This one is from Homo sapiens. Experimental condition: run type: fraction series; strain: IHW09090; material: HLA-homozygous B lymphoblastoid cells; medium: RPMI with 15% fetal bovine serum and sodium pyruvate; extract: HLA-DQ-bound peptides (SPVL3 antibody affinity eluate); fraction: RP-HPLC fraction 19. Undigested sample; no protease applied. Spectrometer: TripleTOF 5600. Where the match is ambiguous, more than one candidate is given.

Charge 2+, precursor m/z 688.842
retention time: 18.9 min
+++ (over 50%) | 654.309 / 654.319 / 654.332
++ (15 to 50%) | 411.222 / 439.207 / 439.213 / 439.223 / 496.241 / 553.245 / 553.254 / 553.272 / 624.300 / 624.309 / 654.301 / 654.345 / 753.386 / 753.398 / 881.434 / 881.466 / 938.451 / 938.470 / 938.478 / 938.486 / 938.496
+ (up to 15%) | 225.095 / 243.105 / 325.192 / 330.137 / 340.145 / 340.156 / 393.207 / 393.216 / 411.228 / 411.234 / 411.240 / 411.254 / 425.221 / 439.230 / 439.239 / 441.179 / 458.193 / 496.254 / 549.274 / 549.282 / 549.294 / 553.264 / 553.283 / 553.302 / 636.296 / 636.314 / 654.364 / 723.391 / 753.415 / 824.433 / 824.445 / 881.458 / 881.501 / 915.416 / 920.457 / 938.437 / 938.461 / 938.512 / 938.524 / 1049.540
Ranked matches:
* (-17.03)-QDLVGGAVPVQSHS: 0.99
Modified residues: cyclisation to pyroglutamate on the N-terminus
Elemental formula: C59H93N17O21
Intensity explained: 33%
Protein match: Tumor necrosis factor receptor superfamily member 19 (TNFRSF19, Q9NS68)
Location: 353-366
Identified fragments: 654.319 -> y6, 624.300 -> b7, 439.223 -> b4, 938.470 -> y10, 496.241 -> b5, 753.386 -> y7, 411.222 -> a4, 553.264 -> b6, 243.105 -> y2, 225.095 -> y2-H2O, 824.433 -> y8, 340.145 -> b3, 441.179 -> y4-NH3, 636.314 -> b13^2, 881.458 -> y9, 920.457 -> y10-H2O, 330.137 -> y3, 549.274 -> int. PVQSH, 458.193 -> y4